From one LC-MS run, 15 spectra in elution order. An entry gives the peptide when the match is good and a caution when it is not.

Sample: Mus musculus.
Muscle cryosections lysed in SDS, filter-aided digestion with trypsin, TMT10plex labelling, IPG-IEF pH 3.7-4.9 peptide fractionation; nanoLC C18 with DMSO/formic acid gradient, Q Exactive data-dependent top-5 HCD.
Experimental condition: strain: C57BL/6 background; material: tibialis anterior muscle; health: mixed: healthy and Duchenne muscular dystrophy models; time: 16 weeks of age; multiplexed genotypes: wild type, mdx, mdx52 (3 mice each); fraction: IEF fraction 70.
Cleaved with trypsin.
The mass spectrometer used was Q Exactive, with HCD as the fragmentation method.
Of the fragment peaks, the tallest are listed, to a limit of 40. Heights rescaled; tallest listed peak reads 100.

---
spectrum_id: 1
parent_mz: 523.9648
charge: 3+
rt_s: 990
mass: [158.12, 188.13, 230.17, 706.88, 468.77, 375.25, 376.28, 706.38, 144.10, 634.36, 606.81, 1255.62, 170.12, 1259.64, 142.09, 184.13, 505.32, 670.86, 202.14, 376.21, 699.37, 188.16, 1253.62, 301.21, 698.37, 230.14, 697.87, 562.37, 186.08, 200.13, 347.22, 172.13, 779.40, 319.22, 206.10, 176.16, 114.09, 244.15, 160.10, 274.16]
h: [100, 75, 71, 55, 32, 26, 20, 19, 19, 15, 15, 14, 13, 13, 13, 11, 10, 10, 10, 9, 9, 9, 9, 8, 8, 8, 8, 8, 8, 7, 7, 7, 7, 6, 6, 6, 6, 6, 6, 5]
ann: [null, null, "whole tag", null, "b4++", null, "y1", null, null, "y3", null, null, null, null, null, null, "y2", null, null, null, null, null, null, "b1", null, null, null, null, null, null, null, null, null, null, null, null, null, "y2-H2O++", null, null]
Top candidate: (tmt)-AM(diox)K(tmt)DEEK(tmt) (0.40)

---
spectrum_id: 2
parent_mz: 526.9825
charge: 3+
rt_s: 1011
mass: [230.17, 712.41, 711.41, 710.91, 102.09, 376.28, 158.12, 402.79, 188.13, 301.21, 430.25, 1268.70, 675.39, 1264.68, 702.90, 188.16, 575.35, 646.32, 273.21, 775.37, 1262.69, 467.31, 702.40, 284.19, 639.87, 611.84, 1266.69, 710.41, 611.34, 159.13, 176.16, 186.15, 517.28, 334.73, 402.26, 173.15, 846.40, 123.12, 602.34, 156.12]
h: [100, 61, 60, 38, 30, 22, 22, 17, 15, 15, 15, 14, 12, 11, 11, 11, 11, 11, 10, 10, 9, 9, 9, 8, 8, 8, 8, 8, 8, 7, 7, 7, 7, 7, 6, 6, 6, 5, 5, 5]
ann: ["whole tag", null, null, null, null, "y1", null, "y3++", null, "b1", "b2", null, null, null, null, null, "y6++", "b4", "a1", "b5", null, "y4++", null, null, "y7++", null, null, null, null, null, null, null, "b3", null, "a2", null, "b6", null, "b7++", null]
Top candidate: (tmt)-AESEEAK(tmt)K(tmt) (0.99)
Chemical formula: C60[13C]12H122N13[15N]3O22; Error: +1.5 ppm; Bond coverage: 7 of 7

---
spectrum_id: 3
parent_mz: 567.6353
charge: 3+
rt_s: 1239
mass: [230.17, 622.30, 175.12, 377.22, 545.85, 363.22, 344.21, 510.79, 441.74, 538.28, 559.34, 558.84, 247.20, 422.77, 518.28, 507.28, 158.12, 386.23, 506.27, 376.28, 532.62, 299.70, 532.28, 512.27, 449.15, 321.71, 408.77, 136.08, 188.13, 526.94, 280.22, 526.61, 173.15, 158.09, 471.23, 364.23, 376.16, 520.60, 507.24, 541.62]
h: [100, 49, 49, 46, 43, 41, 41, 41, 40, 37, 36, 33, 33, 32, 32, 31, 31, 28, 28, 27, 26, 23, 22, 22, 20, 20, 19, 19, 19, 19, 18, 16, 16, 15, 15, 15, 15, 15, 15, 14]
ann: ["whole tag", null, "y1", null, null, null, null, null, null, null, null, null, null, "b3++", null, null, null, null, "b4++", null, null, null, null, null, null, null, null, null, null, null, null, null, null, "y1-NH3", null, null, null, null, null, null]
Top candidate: (tmt)-K(tmt)QEELETATR with a calcium ion in place of two protons (+37.947 Da) (unlocalised) (0.35)

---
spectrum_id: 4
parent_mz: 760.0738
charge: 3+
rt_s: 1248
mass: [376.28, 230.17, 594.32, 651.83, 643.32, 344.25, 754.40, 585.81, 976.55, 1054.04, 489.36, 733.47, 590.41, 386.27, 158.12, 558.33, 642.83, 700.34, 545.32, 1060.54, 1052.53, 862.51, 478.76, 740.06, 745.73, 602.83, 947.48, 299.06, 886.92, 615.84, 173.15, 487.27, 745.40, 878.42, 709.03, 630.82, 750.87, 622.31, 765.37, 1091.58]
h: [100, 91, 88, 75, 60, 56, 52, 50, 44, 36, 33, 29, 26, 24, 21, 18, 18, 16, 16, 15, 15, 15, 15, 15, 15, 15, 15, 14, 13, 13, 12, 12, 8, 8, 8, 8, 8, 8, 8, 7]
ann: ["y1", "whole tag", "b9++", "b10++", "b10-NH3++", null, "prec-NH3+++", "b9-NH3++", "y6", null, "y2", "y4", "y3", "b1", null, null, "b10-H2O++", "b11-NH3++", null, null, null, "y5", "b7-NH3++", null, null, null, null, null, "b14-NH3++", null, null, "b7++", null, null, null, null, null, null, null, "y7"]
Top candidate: (tmt)-RGETSGRVDDNEE(me)TIK(tmt) (0.85); else (tmt)-RGETSGRVDDNE(me)ETIK(tmt) (0.05)
Chemical formula: C88[13C]8H162N26[15N]2O35; Error: +1.3 ppm; Bond coverage: 9 of 15

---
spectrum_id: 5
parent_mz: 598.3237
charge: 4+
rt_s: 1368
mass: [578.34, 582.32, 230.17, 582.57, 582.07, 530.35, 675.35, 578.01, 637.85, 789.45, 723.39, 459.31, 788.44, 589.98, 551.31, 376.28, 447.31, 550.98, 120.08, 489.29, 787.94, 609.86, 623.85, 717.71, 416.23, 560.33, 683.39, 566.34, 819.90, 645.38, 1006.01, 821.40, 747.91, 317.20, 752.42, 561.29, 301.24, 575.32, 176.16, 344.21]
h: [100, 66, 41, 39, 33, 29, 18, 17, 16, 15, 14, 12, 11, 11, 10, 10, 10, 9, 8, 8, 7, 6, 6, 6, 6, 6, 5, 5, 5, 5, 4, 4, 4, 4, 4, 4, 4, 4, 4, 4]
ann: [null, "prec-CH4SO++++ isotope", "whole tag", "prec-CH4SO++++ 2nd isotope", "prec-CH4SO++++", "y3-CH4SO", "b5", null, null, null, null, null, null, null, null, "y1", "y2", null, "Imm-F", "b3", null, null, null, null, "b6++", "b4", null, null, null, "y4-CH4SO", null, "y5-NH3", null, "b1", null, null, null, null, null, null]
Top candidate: (tmt)-SATADREFSK(tmt)EDM(ox)AK(tmt) as its M+1 isotope (0.90)
Chemical formula: C93[13C]12H172N23[15N]3O34S; Bond coverage: 7 of 14

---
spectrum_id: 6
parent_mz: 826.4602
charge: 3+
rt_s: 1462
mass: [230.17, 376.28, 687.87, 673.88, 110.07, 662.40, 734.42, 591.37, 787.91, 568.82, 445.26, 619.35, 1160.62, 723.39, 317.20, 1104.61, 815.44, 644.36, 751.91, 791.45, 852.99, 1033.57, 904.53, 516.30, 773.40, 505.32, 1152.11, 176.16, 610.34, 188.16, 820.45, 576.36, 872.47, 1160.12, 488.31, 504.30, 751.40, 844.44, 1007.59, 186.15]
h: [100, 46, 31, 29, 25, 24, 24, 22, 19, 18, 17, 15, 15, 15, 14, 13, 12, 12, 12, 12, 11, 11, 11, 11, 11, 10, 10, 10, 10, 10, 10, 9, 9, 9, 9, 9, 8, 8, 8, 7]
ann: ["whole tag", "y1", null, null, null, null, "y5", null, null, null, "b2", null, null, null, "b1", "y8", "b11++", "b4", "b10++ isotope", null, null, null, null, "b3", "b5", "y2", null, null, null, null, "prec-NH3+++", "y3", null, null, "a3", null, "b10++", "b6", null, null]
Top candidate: (tmt)-SQAQEAGNK(tmt)EQLGTAEK(tmt) as its M+1 isotope (0.99)
Chemical formula: C96[13C]12H181N26[15N]3O36; Bond coverage: 13 of 16

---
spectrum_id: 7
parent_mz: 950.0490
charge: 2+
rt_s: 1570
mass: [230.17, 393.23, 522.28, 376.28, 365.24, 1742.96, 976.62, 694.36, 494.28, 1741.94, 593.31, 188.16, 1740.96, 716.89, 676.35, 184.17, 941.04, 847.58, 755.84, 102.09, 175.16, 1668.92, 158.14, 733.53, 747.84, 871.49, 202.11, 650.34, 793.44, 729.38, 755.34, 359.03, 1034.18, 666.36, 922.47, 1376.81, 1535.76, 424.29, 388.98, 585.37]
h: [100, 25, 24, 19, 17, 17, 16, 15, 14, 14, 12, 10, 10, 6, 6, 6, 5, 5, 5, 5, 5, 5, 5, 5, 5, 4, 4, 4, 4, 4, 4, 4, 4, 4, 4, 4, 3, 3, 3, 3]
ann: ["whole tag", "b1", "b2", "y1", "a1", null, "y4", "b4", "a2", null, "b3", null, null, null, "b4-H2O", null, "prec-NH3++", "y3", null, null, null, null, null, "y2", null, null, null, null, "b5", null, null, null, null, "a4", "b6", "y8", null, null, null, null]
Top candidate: (tmt)-YEATVEENK(tmt)K(tmt) as its M+1 isotope (0.99)
Chemical formula: C76[13C]12H143N16[15N]3O26; Bond coverage: 9 of 9

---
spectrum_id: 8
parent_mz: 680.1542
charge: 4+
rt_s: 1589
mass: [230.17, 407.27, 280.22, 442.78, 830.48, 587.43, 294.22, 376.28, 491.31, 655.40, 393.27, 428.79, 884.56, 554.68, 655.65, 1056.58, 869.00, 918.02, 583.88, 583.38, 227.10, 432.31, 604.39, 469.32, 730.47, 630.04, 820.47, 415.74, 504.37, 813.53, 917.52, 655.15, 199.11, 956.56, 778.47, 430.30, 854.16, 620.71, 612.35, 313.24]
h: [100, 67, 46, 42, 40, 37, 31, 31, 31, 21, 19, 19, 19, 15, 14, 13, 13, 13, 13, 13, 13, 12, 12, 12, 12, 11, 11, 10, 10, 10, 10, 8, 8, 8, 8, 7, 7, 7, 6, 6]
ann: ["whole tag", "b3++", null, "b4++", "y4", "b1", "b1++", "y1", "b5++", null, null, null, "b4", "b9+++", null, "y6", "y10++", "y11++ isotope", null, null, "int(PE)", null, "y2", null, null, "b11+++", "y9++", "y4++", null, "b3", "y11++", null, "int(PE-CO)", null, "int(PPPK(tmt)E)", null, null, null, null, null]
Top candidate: (tmt)-K(tmt)PEAPPPK(tmt)EPEPEK(succ)K(tmt) (0.80)

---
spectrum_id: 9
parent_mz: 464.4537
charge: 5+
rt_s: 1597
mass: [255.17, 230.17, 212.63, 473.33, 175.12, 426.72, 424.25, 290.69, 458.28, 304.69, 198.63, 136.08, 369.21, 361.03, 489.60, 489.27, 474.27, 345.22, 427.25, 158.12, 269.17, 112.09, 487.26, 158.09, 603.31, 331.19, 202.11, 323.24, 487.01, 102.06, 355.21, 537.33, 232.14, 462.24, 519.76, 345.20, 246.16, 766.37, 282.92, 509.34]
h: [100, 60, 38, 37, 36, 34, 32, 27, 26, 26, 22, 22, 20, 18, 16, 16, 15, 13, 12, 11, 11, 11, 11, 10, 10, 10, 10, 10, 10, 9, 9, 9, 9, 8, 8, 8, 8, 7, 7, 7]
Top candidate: unidentified

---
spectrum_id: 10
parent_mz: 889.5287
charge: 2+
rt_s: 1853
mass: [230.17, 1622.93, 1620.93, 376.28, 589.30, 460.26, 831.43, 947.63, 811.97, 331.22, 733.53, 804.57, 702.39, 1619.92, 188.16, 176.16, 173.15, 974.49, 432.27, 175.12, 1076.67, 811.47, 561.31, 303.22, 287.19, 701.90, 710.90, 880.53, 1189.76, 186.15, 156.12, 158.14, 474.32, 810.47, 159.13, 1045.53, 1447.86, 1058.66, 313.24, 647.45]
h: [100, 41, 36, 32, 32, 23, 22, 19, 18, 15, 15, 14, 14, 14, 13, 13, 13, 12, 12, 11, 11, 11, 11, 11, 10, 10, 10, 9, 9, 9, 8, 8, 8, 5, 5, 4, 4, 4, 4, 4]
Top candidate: unidentified

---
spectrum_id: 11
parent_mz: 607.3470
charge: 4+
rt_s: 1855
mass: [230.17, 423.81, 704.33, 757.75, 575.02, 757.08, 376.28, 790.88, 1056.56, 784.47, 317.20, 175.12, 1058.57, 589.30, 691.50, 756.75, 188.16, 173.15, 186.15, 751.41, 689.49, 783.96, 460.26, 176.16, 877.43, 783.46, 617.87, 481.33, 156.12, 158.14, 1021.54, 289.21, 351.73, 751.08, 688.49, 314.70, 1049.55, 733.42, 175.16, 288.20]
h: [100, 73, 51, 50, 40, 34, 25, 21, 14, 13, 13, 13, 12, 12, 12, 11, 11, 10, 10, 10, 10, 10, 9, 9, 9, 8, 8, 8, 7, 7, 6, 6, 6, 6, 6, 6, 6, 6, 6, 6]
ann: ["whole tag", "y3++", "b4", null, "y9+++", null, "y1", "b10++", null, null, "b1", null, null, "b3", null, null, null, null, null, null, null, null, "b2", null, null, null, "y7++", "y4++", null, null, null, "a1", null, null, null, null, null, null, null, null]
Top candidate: (tmt)-SE(me)EDMK(tmt)GSEDLK(tmt)K(tmt) (0.85); else (tmt)-SEE(me)DMK(tmt)GSEDLK(tmt)K(tmt) (0.05)
Chemical formula: C93[13C]16H184N20[15N]4O34S; Error: +1.8 ppm; Bond coverage: 8 of 12

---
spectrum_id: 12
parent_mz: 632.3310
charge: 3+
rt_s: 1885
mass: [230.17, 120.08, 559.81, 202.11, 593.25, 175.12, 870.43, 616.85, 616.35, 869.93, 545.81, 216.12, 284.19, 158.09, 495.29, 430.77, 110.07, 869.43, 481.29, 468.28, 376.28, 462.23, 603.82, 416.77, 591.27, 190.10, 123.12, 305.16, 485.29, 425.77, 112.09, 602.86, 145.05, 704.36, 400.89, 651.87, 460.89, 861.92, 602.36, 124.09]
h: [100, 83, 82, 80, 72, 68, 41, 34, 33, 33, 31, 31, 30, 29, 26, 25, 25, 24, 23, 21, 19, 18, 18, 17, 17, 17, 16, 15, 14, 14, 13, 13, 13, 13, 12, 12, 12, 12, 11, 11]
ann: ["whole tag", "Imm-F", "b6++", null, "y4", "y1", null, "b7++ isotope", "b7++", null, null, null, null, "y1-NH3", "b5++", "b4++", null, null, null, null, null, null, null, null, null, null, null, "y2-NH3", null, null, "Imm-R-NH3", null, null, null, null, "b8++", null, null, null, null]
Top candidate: (tmt)-GK(tmt)SEEELAE(-h2o)C(cam)FR (0.90)
Chemical formula: C76[13C]8H133N19[15N]2O26S; Error: +2.7 ppm; Bond coverage: 6 of 11

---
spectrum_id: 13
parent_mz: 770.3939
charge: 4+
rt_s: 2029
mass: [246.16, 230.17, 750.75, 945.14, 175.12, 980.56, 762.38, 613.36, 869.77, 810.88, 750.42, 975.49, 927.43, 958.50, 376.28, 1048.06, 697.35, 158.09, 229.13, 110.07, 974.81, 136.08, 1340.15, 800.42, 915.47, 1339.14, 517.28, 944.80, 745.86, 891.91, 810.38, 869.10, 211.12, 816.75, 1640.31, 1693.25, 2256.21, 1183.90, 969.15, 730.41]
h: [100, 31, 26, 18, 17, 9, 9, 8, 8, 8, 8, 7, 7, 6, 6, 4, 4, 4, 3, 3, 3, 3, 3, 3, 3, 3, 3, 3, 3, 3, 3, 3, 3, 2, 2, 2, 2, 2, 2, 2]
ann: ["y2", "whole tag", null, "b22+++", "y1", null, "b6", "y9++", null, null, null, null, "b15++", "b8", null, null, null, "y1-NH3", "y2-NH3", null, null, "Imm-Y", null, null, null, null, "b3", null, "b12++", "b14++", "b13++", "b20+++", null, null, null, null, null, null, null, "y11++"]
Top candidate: (tmt)-GSE(me)STGPVTC(cam)RDEYAPPK(tmt)AELDAR (0.40)

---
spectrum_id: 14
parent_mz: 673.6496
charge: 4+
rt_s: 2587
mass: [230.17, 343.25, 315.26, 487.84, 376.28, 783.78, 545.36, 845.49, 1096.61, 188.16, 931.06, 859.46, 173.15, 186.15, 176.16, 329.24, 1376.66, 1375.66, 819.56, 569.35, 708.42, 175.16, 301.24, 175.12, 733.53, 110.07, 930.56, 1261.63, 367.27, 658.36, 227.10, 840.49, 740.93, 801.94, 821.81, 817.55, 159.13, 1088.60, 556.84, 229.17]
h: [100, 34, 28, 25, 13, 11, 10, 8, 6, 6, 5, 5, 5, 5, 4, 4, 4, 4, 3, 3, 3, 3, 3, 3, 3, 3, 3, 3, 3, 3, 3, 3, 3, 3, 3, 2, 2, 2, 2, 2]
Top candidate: no reliable match

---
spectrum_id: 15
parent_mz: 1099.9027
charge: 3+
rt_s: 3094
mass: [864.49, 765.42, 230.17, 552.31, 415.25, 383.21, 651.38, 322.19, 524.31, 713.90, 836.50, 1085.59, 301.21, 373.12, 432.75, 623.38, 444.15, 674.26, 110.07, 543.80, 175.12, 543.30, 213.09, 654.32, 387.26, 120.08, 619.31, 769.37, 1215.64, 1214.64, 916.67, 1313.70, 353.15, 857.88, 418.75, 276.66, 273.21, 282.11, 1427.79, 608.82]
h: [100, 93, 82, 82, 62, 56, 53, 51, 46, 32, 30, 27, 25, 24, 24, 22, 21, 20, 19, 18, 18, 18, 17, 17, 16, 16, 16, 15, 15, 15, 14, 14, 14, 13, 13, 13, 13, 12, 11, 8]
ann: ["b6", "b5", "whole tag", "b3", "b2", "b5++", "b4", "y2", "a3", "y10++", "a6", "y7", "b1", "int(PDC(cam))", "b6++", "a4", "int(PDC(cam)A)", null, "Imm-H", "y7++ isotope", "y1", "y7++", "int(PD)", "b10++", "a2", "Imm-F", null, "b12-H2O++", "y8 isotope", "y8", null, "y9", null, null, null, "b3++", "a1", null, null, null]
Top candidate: (tmt)-ANHVNVPDC(cam)AFTVTDLVEGGK(tmt)YEFR as its M+1 isotope (0.99)
Chemical formula: C141[13C]8H228N36[15N]2O44S; Bond coverage: 13 of 24